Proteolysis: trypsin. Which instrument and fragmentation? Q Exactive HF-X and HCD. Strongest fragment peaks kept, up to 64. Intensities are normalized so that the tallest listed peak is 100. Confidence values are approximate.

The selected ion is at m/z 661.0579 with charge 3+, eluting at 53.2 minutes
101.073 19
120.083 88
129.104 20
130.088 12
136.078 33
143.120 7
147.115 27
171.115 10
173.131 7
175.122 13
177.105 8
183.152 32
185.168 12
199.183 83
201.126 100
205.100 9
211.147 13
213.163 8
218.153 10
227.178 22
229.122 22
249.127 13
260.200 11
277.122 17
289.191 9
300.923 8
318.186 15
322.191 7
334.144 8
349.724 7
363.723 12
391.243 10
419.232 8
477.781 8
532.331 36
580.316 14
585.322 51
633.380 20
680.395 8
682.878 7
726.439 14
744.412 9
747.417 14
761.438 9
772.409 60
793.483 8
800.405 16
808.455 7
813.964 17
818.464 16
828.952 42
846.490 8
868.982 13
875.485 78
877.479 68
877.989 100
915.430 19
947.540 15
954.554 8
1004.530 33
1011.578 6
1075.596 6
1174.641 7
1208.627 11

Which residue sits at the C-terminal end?
Lysine, written K.

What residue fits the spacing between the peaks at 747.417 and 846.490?
With a residue mass of 99.068, valine (V) matches the gap of 99.073.

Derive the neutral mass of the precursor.
Evaluating 3 × (m/z − 1.00728) gives 1980.152 Da.

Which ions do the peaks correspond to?
147.115: y1 +K | 260.200: y2 +L | 391.243: y3 +M | 747.417: y6 +EQV | 846.490: y7 +V | 947.540: y8 +T | 1075.596: y9 +Q | 813.964: y14++ | 877.989: y15++ +Q | 227.178: b2 +LI | 793.483: b7 | 129.104: y1-H2O | 130.088: y1-NH3 | 868.982: y15-H2O++ | 199.183: a2 | 101.073: imm(Q)

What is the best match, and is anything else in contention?
* LIQARPNIQTVEQVMLK	99%
Probable co-eluting peptide: LGFEGGQTPLFR (2+, m/z 661.36): 171.115: b2 | 175.122: y1 | 318.186: b3 | 322.191: y2 | 532.331: y4 | 633.380: y5 | 761.438: y6 | 818.464: y7 | 875.485: y8 | 1004.530: y9 | 1208.627: y11